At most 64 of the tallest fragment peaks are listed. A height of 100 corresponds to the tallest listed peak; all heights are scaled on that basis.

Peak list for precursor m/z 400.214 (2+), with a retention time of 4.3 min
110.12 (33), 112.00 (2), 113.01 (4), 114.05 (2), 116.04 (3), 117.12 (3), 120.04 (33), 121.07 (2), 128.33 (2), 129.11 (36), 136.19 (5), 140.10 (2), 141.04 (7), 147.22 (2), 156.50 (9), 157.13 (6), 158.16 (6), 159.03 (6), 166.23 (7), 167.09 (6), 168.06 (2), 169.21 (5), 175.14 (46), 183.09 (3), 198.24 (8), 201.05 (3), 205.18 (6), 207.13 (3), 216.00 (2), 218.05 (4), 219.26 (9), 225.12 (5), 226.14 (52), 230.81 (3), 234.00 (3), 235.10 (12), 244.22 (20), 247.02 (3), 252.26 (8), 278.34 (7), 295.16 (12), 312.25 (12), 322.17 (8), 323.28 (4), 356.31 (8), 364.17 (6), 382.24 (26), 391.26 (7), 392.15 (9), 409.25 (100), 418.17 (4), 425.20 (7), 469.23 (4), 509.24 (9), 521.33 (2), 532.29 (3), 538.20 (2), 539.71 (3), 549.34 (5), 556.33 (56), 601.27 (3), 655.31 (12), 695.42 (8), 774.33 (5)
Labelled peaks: y(1) +R = 175.14, y(2) +H = 312.25, y(3) +P = 409.25, y(4) +F = 556.33, y(5) +V = 655.31, b(3) +GSV = 244.22, y(1)-18 = 157.13, y(1)-17 = 158.16, y(2)-17 = 295.16, b(3)-18 = 226.14, a(2) = 117.12, Imm-H = 110.12, Imm-F = 120.04
What it could be:
  GSVFPHR | confident, 99%
Mods: none | Elemental formula: C36H54N12O9 | Monoisotopic mass: 798.4137 Da | Share of listed intensity explained: 56% | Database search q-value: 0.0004 | Neutral mass: 798.413 Da | Order not shown by the fragments: G1-S2

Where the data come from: The protease used was trypsin. Instrument: Orbitrap Fusion Lumos. Fragment m/z values are accurate only to about 0.5.